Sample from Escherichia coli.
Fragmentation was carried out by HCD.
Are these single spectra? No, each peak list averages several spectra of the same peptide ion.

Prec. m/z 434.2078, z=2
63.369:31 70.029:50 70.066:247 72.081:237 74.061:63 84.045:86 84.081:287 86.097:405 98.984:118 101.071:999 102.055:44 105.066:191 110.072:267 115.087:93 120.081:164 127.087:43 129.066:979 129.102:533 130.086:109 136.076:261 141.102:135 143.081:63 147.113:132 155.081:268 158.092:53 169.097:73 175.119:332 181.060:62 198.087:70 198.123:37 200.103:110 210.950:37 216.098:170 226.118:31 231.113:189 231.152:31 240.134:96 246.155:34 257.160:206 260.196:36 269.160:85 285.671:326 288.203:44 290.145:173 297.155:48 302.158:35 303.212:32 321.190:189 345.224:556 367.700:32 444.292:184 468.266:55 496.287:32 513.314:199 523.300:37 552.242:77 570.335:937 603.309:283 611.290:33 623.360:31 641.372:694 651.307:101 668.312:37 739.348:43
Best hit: GAAGS[Phospho]VGLR
Estimated confidence: 99%
Could also be: none
Explained intensity: 58%
Bond coverage: 7 of 8
Taxon: Escherichia coli
Residues whose order the peaks leave open: G1-A2
Annotated peaks: a2 (101.071) | b2 (129.066) | y6-H3PO4 (570.335) | y7-H3PO4 (641.372) | y3 (345.224) | Imm-L/I (86.097) | y1 (175.119) | y6-H3PO4^2 (285.671) | Imm-V (72.081) | y5-H3PO4^2 (257.160) | y5-H3PO4 (513.314) | y7-H3PO4^2 (321.190) | y4 (444.292) | b3 (200.103) | AA-CO internal (115.087) | AA internal (143.081) | y1-NH3 (158.092) | y2 (288.203) | y7 (739.348) | y6 (668.312) | y5 (611.290)